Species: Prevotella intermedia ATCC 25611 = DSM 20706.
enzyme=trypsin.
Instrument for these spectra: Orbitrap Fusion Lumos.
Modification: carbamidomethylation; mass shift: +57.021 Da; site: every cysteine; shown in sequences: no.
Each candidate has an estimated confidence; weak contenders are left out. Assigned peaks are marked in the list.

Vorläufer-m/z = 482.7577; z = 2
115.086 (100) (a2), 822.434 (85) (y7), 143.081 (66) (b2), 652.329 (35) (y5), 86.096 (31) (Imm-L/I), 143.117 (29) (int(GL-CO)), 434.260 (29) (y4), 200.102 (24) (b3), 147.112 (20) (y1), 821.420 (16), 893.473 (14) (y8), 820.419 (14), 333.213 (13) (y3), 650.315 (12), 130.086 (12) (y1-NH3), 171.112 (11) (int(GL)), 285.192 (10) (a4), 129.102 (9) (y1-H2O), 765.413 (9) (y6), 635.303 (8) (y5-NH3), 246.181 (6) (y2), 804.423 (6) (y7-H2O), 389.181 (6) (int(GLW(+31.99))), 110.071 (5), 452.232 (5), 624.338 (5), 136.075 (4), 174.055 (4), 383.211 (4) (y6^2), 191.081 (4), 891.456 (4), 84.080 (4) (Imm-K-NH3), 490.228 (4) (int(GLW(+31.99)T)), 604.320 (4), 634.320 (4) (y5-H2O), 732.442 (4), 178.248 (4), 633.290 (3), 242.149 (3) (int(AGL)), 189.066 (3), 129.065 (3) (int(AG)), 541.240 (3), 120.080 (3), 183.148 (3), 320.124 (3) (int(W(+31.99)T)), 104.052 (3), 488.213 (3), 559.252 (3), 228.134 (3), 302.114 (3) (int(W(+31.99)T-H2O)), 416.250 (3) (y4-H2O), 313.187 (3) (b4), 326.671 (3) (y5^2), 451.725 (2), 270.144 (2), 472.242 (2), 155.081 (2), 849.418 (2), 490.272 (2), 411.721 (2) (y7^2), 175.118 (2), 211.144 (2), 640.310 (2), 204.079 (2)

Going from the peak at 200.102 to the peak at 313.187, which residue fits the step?
Subtraction gives 113.085, which matches the residue mass of leucine or isoleucine (L/I) (113.084).

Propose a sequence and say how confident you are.
1) AAGLW(+31.99)TSVK, 90%

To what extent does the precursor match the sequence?
Error in ppm: -1.8 (calculated m/z 482.7585).

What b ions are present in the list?
b2, b3 and b4.